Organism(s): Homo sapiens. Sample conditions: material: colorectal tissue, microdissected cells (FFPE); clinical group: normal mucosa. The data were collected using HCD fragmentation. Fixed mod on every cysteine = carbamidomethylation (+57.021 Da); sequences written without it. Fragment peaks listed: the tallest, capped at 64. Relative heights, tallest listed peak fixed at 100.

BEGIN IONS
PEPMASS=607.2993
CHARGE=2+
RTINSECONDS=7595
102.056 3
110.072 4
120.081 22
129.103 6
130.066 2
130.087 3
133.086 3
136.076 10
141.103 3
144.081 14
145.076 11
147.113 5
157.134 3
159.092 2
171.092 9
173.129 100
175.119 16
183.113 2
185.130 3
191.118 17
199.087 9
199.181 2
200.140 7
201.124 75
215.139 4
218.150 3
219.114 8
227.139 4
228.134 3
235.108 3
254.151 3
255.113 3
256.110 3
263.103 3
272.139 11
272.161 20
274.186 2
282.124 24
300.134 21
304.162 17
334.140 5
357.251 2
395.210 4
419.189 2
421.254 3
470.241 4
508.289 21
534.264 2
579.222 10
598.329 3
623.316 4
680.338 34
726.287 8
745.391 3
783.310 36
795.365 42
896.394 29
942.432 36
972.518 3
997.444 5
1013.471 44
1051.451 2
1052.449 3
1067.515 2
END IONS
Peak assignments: y1 +R (175.119) | y2 +V (274.186) | y3 +F (421.254) | y4 +S (508.289) | y5 +D (623.316) | y6 +G (680.338) | y7 +D (795.365) | y8 +F (942.432) | y9 +A (1013.471) | b2 +SL (201.124) | b3 +A (272.161) | b2-H2O (183.113) | b3-H2O (254.151) | a2 (173.129) | int. LA-CO (157.134) | int. LA (185.130) | int. AF-CO (191.118) | int. AF (219.114) | int. SF (235.108) | int. FD (263.103) | int. AFD (334.140) | imm F (120.081)
Hits: {"SLAFDGDSFVR": "99%"}
Modified residues: none; Precursor error: +5.4 ppm; Share of listed intensity explained: 60%; Source protein: IgGFc-binding protein (FCGBP, Q9Y6R7); Species: Homo sapiens; Measured neutral mass: 1212.584 Da; Order not fixed by the main ion series: S1-L2